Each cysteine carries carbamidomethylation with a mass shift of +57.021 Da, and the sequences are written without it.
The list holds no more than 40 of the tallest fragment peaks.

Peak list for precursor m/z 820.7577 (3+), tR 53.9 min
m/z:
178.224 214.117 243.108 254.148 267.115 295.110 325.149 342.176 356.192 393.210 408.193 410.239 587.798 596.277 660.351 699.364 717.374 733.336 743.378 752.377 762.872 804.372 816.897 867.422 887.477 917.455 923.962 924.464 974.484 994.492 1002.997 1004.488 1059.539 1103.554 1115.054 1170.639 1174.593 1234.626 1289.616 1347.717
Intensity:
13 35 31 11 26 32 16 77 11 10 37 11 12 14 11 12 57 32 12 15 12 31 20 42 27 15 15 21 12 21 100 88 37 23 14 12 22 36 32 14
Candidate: VNQIGTLTETLDAVSLAHNSGYR as its M+1 isotope (confidence 90%)
PTMs: none; Monoisotopic mass: 2458.2452 Da; Cleavages seen: 16 of 22; Order taken from the database: V1-N2, T10-L11, N19-R23
Peaks accounted for: 596.277 y5; 733.336 y6; 804.372 y7; 917.455 y8; 1004.488 y9; 1103.554 y10; 1174.593 y11; 587.798 y11++; 1289.616 y12; 752.377 y14++; 816.897 y15++; 867.422 y16++; 923.962 y17++; 974.484 y18++; 1002.997 y19++; 1059.539 y20++; 214.117 b2; 342.176 b3; 1170.639 b11; 743.378 y14-H2O++; 994.492 y19-NH3++; 1115.054 y21-NH3++; 325.149 b3-NH3; 243.108 internal NQ; 356.192 internal NQI; 924.464 y17++ isotope
Probably mixed in: M[+15.9949]FLSM[+15.9949]LGIGPSKTEV (2+, m/z 821.41): 295.110 b2; 408.193 b3; 660.351 y6; 717.374 y7; 887.477 y9; 1234.626 y12; 1347.717 y13

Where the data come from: The enzyme used for digestion was trypsin. The peptide ions were fragmented by HCD; the mass spectrometer was Orbitrap Fusion Lumos.